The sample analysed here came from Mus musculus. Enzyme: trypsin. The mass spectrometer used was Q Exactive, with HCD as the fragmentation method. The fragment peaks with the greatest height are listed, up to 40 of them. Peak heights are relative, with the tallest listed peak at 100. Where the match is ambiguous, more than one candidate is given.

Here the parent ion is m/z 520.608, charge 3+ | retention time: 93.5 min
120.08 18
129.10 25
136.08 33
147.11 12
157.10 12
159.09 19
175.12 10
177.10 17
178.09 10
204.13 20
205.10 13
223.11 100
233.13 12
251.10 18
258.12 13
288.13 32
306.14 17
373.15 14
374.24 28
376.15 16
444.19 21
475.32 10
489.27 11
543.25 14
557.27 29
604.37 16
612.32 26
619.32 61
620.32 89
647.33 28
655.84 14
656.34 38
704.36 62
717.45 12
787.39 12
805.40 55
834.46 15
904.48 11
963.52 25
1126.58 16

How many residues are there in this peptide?
16 residues long.

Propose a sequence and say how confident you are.
LGEWAVVTGGTDGIGK [high]

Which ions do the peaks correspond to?
147.11 (y1); 204.13 (y2); 374.24 (y4); 489.27 (y5); 647.33 (y7); 704.36 (y8); 805.40 (y9); 904.48 (y10); 557.27 (b5); 656.34 (b6); 129.10 (y1-H2O); 787.39 (y9-H2O); 373.15 (GEW internal); 444.19 (GEWA internal); 159.09 (imm(W))
Likely interfering peptide: SYSPYDMLESIKK, charge 3, m/z 520.93; its peaks: 251.10 (b2); 475.32 (y4); 604.37 (y5); 717.45 (y6); 963.52 (y8); 1126.58 (y9)